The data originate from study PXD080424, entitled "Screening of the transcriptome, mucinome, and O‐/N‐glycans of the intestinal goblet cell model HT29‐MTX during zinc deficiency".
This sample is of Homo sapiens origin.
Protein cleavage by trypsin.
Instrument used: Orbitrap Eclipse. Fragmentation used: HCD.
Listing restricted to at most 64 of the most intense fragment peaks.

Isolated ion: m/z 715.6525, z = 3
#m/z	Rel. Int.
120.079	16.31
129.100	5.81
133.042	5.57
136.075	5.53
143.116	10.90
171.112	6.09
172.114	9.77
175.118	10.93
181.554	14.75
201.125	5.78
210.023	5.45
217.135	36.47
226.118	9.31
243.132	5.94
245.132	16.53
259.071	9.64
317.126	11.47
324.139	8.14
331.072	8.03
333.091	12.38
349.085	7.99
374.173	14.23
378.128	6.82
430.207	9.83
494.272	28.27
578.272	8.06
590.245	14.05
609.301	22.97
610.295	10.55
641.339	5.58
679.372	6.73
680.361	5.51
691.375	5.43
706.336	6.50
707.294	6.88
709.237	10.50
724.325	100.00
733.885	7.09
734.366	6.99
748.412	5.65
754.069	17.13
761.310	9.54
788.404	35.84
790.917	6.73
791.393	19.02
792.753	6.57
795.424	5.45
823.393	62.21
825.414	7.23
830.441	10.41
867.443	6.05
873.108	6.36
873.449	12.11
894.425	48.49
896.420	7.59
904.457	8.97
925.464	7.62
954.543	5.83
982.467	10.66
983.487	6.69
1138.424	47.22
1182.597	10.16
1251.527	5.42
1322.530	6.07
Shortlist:
* VC[Carbamidomethyl]GLC[Carbamidomethyl]GNFDDIAVN[Deamidated]DFATR	very strong
Mass error: +2.5 ppm | Share of listed intensity explained: 50% | Cleavages seen: 11 of 18 | Protein match: Mucin-5AC (MUC5AC, P98088) | Residues: 1032-1050 | Taxon: Homo sapiens | Neutral mass: 2143.936 Da | Order not fixed by the main ion series: V1-G3, G6-N7, F8-D10, F16-T18
Peak annotations: 175.118: y1 +R | 494.272: y4 +FAT | 609.301: y5 +D | 724.325: y6 +N[Deamidated] | 823.393: y7 +V | 894.425: y8 +A | 317.126: b3 +VC[Carbamidomethyl]G | 430.207: b4 +L | 590.245: b5 +C[Carbamidomethyl] | 761.310: b7 +GN | 1138.424: b10 +FDD | 1251.527: b11 +I | 1322.530: b12 +A | 707.294: y6-NH3 | 610.295: y11-H2O²⁺ | 143.116: int GL-CO | 171.112: int GL | 378.128: int FDD | 120.079: immonium F | 133.042: immonium C(cam)